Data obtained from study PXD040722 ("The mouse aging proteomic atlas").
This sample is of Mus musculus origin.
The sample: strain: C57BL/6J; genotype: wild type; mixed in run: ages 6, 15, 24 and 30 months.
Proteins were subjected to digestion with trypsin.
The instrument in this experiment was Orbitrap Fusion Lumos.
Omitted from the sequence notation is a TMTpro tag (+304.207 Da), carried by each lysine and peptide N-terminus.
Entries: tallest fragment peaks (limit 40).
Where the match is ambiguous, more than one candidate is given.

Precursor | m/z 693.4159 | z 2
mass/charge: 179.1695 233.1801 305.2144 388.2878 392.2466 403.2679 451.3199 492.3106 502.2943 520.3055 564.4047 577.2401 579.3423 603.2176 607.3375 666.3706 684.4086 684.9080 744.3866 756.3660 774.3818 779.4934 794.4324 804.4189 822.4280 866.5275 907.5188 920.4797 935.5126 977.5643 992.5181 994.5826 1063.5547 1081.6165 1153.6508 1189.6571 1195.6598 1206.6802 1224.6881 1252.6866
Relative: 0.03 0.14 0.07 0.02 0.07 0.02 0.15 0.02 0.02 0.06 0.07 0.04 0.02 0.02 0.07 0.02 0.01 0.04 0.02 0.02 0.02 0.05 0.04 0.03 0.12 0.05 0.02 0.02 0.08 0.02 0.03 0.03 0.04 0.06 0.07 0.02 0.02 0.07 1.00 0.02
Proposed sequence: SQSSQLK [95%]
PTMs: only the fixed ones
Monoisotopic mass: 1384.8171 Da
Mass error: +0.1 ppm
Cleavages seen: 5 of 6
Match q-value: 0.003
Residues the ladder does not order: S4-Q5
Fragment ions: 305.2144: cleaved tag | 392.2466: b1+ | 451.3199: y1+ | 492.3106: a2+ | 502.2943: b2-H2O+ | 520.3055: b2+ | 564.4047: y2+ | 579.3423: a3+ | 607.3375: b3+ | 684.4086: prec-H2O++ | 684.9080: prec-NH3++ | 779.4934: y4+ | 794.4324: a5+ | 804.4189: b5-H2O+ | 822.4280: b5+ | 866.5275: y5+ | 907.5188: a6+ | 935.5126: b6+ | 977.5643: y6-NH3+ | 994.5826: y6+